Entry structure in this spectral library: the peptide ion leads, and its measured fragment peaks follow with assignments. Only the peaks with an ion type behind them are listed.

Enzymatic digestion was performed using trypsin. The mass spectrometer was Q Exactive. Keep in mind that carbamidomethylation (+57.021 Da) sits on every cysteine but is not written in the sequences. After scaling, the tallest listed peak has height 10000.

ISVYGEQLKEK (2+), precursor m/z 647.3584
#1 129.102 -> 4253 y1-H2O
#2 130.086 -> 930 y1-NH3
#3 136.076 -> 7300 Imm-Y
#4 147.113 -> 1250 y1
#5 159.077 -> 295 int. GE-CO
#6 159.113 -> 3340 int. SV-CO
#7 173.129 -> 4365 a2
#8 183.114 -> 2024 b2-H2O
#9 187.072 -> 910 int. GE
#10 187.108 -> 1009 int. SV
#11 201.124 -> 6323 b2
#12 221.093 -> 792 int. YG
#13 235.144 -> 1810 int. VY-CO
#14 240.099 -> 308 int. EQ-H2O
#15 242.188 -> 729 int. LK
#16 258.110 -> 560 int. EQ
#17 258.146 -> 1558 y2-H2O
#18 263.139 -> 342 int. VY
#19 276.154 -> 1401 y2
#20 282.182 -> 3274 b3-H2O
#21 297.120 -> 330 int. GEQ-H2O
#22 315.130 -> 3201 int. GEQ
#23 350.136 -> 1177 int. YGE
#24 386.242 -> 314 y3-H2O
#25 404.251 -> 2212 y3
#26 428.216 -> 1270 int. GEQL
#27 478.193 -> 1450 int. YGEQ
#28 517.336 -> 1481 y4
#29 628.364 -> 384 y5-NH3
#30 645.396 -> 739 y5
#31 774.438 -> 388 y6
#32 831.462 -> 6782 y7
#33 994.525 -> 10000 y8
#34 1093.586 -> 1378 y9
#35 1180.627 -> 1930 y10
P(correct): 0.99

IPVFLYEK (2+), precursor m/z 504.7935
#1 102.055 -> 503 Imm-E
#2 120.081 -> 5659 Imm-F
#3 129.103 -> 3618 y1-H2O
#4 130.087 -> 2140 y1-NH3
#5 136.076 -> 3479 Imm-Y
#6 147.113 -> 2966 y1
#7 169.134 -> 10000 int. PV-CO
#8 183.150 -> 1100 a2
#9 197.129 -> 5269 int. PV
#10 211.145 -> 1321 b2
#11 219.149 -> 844 int. VF-CO
#12 233.165 -> 1377 int. FL-CO
#13 247.145 -> 2045 int. VF
#14 258.146 -> 2729 y2-H2O
#15 261.160 -> 2136 int. FL
#16 265.118 -> 522 int. YE-CO
#17 276.156 -> 2556 y2
#18 293.113 -> 1113 int. YE
#19 344.197 -> 4277 int. PVF
#20 360.229 -> 1015 int. VFL
#21 406.198 -> 239 int. LYE
#22 424.223 -> 1185 int. FLY
#23 429.285 -> 1042 a4
#24 439.219 -> 4678 y3
#25 457.283 -> 1908 b4
#26 523.290 -> 310 int. VFLY
#27 552.304 -> 2384 y4
#28 553.267 -> 613 int. FLYE
#29 699.372 -> 8867 y5
#30 749.385 -> 264 int. PVFLYE
#31 798.444 -> 3350 y6
#32 895.490 -> 4211 y7
P(correct): 0.99

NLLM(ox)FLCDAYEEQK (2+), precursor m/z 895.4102
#1 101.071 -> 588 Imm-Q
#2 102.056 -> 778 Imm-E
#3 120.081 -> 2361 Imm-F
#4 129.103 -> 3367 y1-H2O
#5 130.087 -> 898 y1-NH3
#6 136.076 -> 3066 Imm-Y
#7 147.113 -> 828 y1
#8 200.140 -> 10000 a2
#9 228.135 -> 4912 b2
#10 241.082 -> 862 int. EE-H2O
#11 257.162 -> 580 y2-H2O
#12 258.145 -> 1953 y2-NH3
#13 259.093 -> 546 int. EE
#14 261.126 -> 1888 int. LM(ox)
#15 267.115 -> 455 int. M(ox)F-CO
#16 275.172 -> 1515 y2
#17 276.066 -> 991 int. CD
#18 295.113 -> 468 int. M(ox)F
#19 324.192 -> 505 b3-NH3
#20 341.218 -> 3665 b3
#21 347.102 -> 715 int. CDA
#22 386.203 -> 1626 y3-H2O
#23 404.214 -> 907 y3
#24 408.194 -> 1262 int. LM(ox)F
#25 515.248 -> 493 y4-H2O
#26 533.258 -> 549 y4
#27 696.322 -> 1147 y5
#28 767.364 -> 755 y6
#29 1155.497 -> 1029 y9
#30 1302.564 -> 1165 y10
P(correct): 0.99